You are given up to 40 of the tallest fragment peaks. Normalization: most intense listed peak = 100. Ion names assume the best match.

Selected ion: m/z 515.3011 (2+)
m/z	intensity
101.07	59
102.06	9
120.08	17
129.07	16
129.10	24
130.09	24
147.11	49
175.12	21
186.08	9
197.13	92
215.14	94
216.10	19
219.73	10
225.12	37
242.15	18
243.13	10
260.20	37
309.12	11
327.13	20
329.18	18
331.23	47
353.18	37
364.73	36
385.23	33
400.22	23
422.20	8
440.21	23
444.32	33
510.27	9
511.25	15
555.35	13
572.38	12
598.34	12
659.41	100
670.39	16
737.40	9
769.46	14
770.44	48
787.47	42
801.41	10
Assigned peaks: 147.11 -> y1 +K | 260.20 -> y2 +L | 331.23 -> y3 +A | 444.32 -> y4 +L | 572.38 -> y5 +Q | 659.41 -> y6 +S | 787.47 -> y7 +Q | 243.13 -> b2 +EL | 129.10 -> y1-H2O | 130.09 -> y1-NH3 | 555.35 -> y5-NH3 | 769.46 -> y7-H2O | 770.44 -> y7-NH3 | 385.23 -> y7-H2O 2+ | 225.12 -> b2-H2O | 353.18 -> b3-H2O | 440.21 -> b4-H2O | 102.06 -> a1 | 215.14 -> a2 | 216.10 -> internal QS | 242.15 -> internal LQ | 329.18 -> internal LQS | 400.22 -> internal SQLA | 101.07 -> Imm-Q
Call: ELQSQLALK (0.99)
Modified residues: none
Backbone bonds with an ion: 7 of 8
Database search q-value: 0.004
Protein match: Keratin, type I cytoskeletal 10 (KRT10, P13645)
Precursor neutral mass: 1028.588 Da
Residues whose order the peaks leave open: E1-L2

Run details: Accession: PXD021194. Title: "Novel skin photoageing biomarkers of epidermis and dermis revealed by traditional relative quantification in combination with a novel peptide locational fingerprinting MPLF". The sample material stems from Homo sapiens. Sample details: material: skin epidermis. The sample was digested using trypsin. Mass spectrometer Q Exactive, fragmentation HCD.